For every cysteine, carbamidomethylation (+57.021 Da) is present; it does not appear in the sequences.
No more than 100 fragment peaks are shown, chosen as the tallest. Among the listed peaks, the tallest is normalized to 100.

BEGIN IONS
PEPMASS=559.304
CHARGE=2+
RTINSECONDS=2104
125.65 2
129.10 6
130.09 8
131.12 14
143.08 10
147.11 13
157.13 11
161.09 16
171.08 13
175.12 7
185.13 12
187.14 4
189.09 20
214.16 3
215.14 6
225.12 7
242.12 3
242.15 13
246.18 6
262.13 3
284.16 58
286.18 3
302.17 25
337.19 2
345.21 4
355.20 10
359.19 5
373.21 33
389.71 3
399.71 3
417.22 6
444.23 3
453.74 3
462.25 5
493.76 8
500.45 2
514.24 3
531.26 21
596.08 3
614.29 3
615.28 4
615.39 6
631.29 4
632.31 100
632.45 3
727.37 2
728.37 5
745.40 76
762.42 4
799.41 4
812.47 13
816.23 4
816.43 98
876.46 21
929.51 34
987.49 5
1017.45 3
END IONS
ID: STLAITNNQR
Estimated probability: 99%
PTMs: none; Matched intensity: 75%; Backbone bonds with an ion: 7 of 9; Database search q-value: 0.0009; Measured neutral mass: 1116.593 Da
Peak identities: 175.12 = y1 | 417.22 = y3 | 531.26 = y4 | 632.31 = y5 | 745.40 = y6 | 816.43 = y7 | 929.51 = y8 | 189.09 = b2 | 302.17 = b3 | 373.21 = b4 | 514.24 = y4-NH3 | 615.28 = y5-NH3 | 728.37 = y6-NH3 | 799.41 = y7-NH3 | 399.71 = y7-H2O²⁺ | 171.08 = b2-H2O | 284.16 = b3-H2O | 355.20 = b4-H2O | 161.09 = a2 | 345.21 = a4 | 157.13 = int LA-CO | 185.13 = int LA | 187.14 = int TL-CO | 215.14 = int TL | 286.18 = int TLA

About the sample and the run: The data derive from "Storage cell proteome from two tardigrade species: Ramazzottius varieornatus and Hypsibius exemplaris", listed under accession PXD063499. The study covers Ramazzottius varieornatus and Hypsibius exemplaris. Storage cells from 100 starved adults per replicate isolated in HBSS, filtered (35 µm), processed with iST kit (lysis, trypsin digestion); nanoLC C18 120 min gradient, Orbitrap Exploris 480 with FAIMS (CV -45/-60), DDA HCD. Proteins were cut into peptides with trypsin. Fragment spectra were generated by HCD and measured on Orbitrap Exploris 480.